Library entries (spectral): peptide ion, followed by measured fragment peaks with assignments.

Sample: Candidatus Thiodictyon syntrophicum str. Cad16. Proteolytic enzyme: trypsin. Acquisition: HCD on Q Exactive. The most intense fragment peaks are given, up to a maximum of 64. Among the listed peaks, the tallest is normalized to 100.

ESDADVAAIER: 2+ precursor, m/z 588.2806
BEGIN PEAKS
120.081  2
126.055  3
136.076  3
137.868  1
144.066  2
147.113  2
159.076  4 internal-DA-CO
171.076  10
175.119  28 y1
181.061  10
182.130  2
183.113  2
187.071  5 internal-DA
187.108  2
189.087  5 a2
199.071  14 b2-H2O
217.082  3 b2
238.119  3
242.149  8 internal-VAA
244.092  2
268.092  5
269.124  4
269.873  2
287.135  4 y2-NH3
296.087  11
302.098  14 internal-DAD
304.162  17 y2
314.098  25 b3-H2O
332.108  5 b3
344.723  2
357.140  12
357.484  3
360.933  3
385.135  24 b4-H2O
417.245  8 y3
443.262  2
454.155  3
488.282  31 y4
500.161  26 b5-H2O
520.307  3
559.319  100 y5
649.030  3
658.388  48 y6
673.442  3
771.274  3
773.415  43 y7
844.456  16 y8
933.498  4
947.333  3
959.476  21 y9
978.188  3
END PEAKS
Conf.: 99%

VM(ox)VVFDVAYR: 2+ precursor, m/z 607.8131
BEGIN PEAKS
120.080  14 F immonium
124.456  6
125.216  6
131.049  6
136.075  19 Y immonium
142.576  6
155.133  6
155.243  6
166.086  100
166.650  6
171.148  15
175.118  10 y1
193.096  8
207.113  11
213.032  47
225.042  10
229.284  7
239.093  12
247.110  45 b2
254.214  9
262.940  9
299.062  11
333.121  10
346.177  15 b3
357.842  12
464.562  11
480.217  10
508.285  44 y4
586.205  11
600.504  10
623.310  11 y5
669.674  15
675.693  12
678.739  13
770.381  41 y6
790.358  45
869.449  71 y7
964.360  14
968.518  92 y8
1016.956  16
1047.975  13
END PEAKS
Conf.: 90%

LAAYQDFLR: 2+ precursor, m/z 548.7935
BEGIN PEAKS
120.066  5
120.081  11 F immonium
124.821  6
133.061  7
133.163  5
136.076  34 Y immonium
138.480  5
141.102  10
154.123  6
157.134  43 a2
159.113  15
164.308  5
169.098  7
169.512  5
169.848  6
175.119  35 y1
177.702  5
178.312  7
179.904  6
185.129  51 b2
191.412  6
197.128  9
199.444  6
207.113  14
221.129  8
244.094  11 internal-QD
256.166  9 b3
265.145  9
303.194  8
335.645  9
343.584  7
344.157  9
356.354  8
359.240  9
377.292  9
387.803  8
394.352  8
416.814  8
420.298  8
435.273  18 y3
436.757  9
488.284  14
522.294  13
527.557  8
601.369  41
660.346  13 y5-H2O
678.358  36 y5
687.305  10
816.348  20
841.423  51 y6
912.461  100 y7
929.436  18
983.496  34 y8
END PEAKS
Conf.: 99%

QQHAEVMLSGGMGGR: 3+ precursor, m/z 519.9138
BEGIN PEAKS
133.061  2
136.075  2
141.102  2
145.061  4 internal-SG
149.045  4
158.092  3 y1-NH3
167.055  18
169.097  11
175.119  9 y1
186.087  2
186.603  2
201.123  4 internal-LS
202.082  3 internal-SGG
209.103  3 internal-HA
217.137  2
223.063  2
225.043  2
226.726  2
239.094  4
239.114  2 y5^2+
244.093  2
256.241  2
257.124  4 b2
272.135  10 y3-NH3
272.175  4
283.030  3
283.139  4
289.161  22 y3
299.061  95
320.133  3 internal-HAE-H2O
334.175  17
338.145  4 internal-HAE
342.675  3
344.975  15
347.169  4 b6^2+
359.028  13
376.172  3 b3-H2O
377.155  4 b3-NH3
394.183  4 b3
412.689  3 b7^2+
415.036  14
420.201  12 y4
437.213  3 internal-HAEV
448.194  9 b4-NH3
477.224  25 y5
534.245  66 y6
576.250  10 b5-H2O
577.236  16 b5-NH3
585.197  2
594.263  15 b5
603.265  3 y7-H2O
621.276  100 y7
623.274  4
623.754  3
632.279  3
675.318  19 b6-H2O
676.305  19 b6-NH3
693.331  31 b6
716.350  5 y8-H2O
734.361  23 y8
806.359  4 b7-H2O
807.345  5 b7-NH3
824.371  21 b7
1513.970  3
END PEAKS
Conf.: 99%